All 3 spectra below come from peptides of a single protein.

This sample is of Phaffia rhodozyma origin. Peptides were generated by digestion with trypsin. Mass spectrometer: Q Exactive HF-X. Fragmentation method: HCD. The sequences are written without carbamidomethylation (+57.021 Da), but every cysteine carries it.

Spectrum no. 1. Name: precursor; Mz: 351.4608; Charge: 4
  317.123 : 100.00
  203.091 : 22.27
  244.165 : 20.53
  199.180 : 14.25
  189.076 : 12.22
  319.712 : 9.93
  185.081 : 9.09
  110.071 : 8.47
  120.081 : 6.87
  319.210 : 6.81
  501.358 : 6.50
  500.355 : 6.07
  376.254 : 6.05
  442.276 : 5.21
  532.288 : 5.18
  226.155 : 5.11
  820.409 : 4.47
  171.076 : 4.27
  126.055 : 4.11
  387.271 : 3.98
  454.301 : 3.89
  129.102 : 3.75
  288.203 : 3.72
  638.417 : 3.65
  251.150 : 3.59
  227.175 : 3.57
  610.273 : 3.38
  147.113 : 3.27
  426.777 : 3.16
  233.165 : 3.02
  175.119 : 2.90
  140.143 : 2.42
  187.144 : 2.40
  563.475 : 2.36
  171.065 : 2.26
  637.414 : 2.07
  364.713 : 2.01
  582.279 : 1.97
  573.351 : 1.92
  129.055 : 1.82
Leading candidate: ILLSTFHHPLPK
ID confidence: secure, 99%
Close rivals: n/a
Annotated peaks: 110.07 immonium H | 120.08 immonium F | 129.10 y1-18 | 147.11 y1 | 199.18 a2 | 226.16 y2-18 | 227.18 b2 | 244.17 y2 | 364.71 y6(2+) | 454.30 y4 | 532.29 y9(2+)

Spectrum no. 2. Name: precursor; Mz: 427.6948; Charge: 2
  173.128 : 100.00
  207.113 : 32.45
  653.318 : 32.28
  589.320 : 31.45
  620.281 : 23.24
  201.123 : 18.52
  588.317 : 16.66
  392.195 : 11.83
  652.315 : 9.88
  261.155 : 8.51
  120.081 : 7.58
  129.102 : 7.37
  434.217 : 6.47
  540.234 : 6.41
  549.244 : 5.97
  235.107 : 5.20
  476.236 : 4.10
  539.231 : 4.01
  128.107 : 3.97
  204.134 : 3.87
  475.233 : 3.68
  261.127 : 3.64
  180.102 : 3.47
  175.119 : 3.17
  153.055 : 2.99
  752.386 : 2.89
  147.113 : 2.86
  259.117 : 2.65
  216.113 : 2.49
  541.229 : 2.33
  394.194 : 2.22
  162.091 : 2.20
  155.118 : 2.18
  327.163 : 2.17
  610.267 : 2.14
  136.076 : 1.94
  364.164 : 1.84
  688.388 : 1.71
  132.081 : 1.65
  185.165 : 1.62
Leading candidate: SFADCVR
ID confidence: secure, 98%
Close rivals: n/a
Annotated peaks: 120.08 immonium F | 175.12 y1 | 207.11 a2 | 235.11 b2 | 434.22 y3 | 549.24 y4 | 620.28 y5
Likely co-fragmented peptide: TVLM[Oxidation]MGGK/2 at m/z 426.72, with 147.11 y1 | 201.12 b2 | 204.13 y2 | 261.16 y3 | 392.20 y4 | 539.23 y5 | 652.32 y6

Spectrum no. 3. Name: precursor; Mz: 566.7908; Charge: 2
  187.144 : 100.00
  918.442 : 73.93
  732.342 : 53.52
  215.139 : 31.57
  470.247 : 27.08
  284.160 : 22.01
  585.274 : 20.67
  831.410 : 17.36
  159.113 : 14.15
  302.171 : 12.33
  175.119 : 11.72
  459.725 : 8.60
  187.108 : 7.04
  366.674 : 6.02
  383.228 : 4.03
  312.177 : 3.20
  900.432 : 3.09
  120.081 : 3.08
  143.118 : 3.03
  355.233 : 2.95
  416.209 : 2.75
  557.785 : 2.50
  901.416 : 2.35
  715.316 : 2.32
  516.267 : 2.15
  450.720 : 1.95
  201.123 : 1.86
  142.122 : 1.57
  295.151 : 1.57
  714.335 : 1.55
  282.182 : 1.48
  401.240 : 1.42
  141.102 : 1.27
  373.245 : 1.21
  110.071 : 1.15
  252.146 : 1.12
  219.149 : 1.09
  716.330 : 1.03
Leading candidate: TLSVFDSAHR
ID confidence: secure, 99%
Close rivals: n/a
Annotated peaks: 110.07 immonium H | 120.08 immonium F | 159.11 internal-SV-28 | 175.12 y1 | 187.11 internal-SV | 187.14 a2 | 201.12 internal-LS | 215.14 b2 | 284.16 b3-18 | 295.15 y2-17 | 302.17 b3 | 312.18 y2 | 366.67 y6(2+) | 373.25 a4 | 383.23 b4-18 | 401.24 b4 | 416.21 y7(2+) | 450.72 y8-18(2+) | 459.73 y8(2+) | 470.25 y4 | 516.27 y9(2+) | 557.79 prec-18(2+) | 585.27 y5 | 714.34 y6-18 | 715.32 y6-17 | 732.34 y6 | 831.41 y7 | 900.43 y8-18 | 901.42 y8-17 | 918.44 y8

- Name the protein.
  Karyopherin (Importin) beta 3 (A0A0F7SZ58).

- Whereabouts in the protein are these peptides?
  ILLSTFHHPLPK (463-474), SFADCVR (781-787), TLSVFDSAHR (852-861).

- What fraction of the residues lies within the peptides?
  A total of 29 of 886 residues (3%).